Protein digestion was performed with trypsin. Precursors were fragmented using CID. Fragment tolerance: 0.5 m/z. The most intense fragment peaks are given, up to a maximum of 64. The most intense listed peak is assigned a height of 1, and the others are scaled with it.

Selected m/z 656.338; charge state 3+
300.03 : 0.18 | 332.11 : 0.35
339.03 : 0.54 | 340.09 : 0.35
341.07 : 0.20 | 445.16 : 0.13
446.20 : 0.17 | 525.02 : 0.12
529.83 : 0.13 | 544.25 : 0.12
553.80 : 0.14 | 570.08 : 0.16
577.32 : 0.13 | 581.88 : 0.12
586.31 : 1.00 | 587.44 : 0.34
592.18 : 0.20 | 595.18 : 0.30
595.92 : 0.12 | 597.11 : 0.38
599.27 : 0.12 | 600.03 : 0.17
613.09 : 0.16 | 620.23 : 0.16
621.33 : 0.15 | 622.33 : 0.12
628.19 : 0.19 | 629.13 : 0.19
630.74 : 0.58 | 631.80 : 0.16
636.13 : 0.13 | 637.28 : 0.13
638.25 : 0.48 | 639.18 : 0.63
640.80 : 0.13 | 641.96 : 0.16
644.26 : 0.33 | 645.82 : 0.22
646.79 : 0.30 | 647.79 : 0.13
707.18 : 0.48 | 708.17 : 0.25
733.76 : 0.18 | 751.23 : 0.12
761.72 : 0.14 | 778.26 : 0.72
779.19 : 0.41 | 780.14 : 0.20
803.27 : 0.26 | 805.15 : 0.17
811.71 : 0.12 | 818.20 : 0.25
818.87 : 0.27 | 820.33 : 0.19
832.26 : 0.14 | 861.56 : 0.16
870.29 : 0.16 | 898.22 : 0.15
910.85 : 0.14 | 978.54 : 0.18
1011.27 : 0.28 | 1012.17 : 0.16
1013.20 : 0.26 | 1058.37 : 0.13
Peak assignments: y3 +NAK (332.11) | y4 +I (445.16) | y5 +F (592.18) | y6 +D (707.18) | y7 +A (778.26) | y9 +SL (978.54) | y11(2+) +IA (581.88) | y16(2+) (820.33) | b5 (544.25) | b8 +SSS (805.15) | b12(2+) (595.18) | b13(2+) +A (630.74) | b15(2+) +DF (761.72) | b16(2+) +I (818.20) | b18(2+) +NA (910.85) | b6-18 (613.09) | b12-18(2+) (586.31) | a3 (300.03) | y6 M+1 (708.17) | y7 M+1 (779.19)
ID: LDVTDSSSIASLADFINAK
Confidence in the match: almost certain
Could also be: none
Modifications: none
Chemical formula: C85H139N21O32
Calculated mass: 1965.9895 Da
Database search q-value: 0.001